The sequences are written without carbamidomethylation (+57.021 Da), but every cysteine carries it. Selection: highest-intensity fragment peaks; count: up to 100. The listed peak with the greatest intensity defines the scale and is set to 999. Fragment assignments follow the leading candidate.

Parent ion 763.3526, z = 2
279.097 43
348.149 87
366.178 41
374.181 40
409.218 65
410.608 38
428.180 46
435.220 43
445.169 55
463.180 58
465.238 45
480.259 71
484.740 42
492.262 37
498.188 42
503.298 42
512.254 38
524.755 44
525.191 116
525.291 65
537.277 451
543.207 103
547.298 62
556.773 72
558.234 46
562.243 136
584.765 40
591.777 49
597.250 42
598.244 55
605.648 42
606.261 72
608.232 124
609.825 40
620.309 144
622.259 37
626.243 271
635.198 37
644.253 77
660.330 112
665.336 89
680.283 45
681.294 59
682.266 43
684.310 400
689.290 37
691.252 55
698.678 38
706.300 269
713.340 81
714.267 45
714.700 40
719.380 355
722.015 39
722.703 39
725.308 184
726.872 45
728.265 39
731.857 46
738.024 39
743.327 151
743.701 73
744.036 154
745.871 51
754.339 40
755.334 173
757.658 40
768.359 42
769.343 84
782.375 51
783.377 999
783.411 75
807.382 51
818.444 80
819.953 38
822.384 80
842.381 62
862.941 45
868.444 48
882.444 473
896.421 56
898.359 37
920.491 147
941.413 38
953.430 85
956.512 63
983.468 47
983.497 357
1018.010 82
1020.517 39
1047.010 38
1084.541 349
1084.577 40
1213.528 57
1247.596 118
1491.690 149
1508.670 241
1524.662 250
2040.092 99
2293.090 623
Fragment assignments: {"409.218": "y3+", "480.259": "y4+", "537.277": "y5+", "684.310": "y6+", "783.377": "y7+", "882.444": "y8+", "983.497": "y9+", "1084.541": "y10+", "1247.596": "y11+", "279.097": "b2+", "543.207": "b4+", "644.253": "b5+", "743.327": "b6+", "842.381": "b7+", "620.309": "y6-CH4SO+", "719.380": "y7-CH4SO+", "818.444": "y8-CH4SO+", "525.191": "b4-H2O+", "626.243": "b5-H2O+", "725.308": "b6-H2O+", "754.339": "prec-H2O++"}
Match: YDYTTVVM[Oxidation]GASFR
Conf.: secure, 99%
Other candidates: nothing close
Mods: oxidation on M8 | Chemical formula: C68H100N16O22S | Theoretical neutral mass: 1524.6919 Da | Precursor error: -0.8 ppm | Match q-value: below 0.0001 | Precursor neutral mass: 1524.691 Da | Residues the ladder does not order: Y1-D2, S11-R13

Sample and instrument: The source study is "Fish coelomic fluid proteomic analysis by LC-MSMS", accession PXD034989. The peptides result from digestion with trypsin. Tandem mass spectra were obtained on timsTOF Pro.